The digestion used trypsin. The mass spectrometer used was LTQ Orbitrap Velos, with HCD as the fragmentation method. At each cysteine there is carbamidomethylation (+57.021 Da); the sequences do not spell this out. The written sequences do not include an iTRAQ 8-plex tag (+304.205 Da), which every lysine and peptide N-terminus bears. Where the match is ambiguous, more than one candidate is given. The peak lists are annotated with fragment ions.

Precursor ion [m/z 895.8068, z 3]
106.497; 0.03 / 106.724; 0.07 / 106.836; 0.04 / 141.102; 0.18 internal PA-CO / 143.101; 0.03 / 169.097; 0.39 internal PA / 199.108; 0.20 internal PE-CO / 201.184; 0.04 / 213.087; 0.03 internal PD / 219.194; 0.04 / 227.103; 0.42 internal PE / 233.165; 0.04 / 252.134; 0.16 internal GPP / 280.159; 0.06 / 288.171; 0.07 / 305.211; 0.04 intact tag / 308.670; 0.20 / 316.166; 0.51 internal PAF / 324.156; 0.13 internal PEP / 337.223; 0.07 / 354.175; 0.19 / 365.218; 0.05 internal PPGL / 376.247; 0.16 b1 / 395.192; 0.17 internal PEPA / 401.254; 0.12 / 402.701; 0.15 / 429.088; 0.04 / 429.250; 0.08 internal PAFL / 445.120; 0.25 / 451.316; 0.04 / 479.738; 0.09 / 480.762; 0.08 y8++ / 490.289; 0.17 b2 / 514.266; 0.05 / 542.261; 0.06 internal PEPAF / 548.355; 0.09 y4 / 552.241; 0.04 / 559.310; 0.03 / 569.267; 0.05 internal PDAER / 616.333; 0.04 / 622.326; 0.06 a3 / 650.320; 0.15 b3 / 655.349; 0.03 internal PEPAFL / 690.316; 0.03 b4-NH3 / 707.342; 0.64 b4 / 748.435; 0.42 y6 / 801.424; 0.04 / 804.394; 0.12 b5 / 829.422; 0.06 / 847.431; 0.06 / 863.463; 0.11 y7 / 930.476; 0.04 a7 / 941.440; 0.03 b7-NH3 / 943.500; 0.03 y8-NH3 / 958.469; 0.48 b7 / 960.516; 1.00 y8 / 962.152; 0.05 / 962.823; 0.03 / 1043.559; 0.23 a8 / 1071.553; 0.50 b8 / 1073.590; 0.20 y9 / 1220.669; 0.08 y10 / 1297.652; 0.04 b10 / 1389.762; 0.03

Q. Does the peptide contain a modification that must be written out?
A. The answer is no.

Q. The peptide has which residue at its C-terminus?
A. It is leucine or isoleucine (L/I).

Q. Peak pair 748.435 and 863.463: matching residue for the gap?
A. The gap comes to 115.028. The residue that fits is aspartate (D), residue mass 115.027.

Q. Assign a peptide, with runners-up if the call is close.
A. ANCGPPGLPEPAFLPDAERFLI, probability 99%

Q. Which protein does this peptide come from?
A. Centrosomal protein 170B (Cep170b, D4A1G8, Rattus norvegicus), residues 1554 to 1575.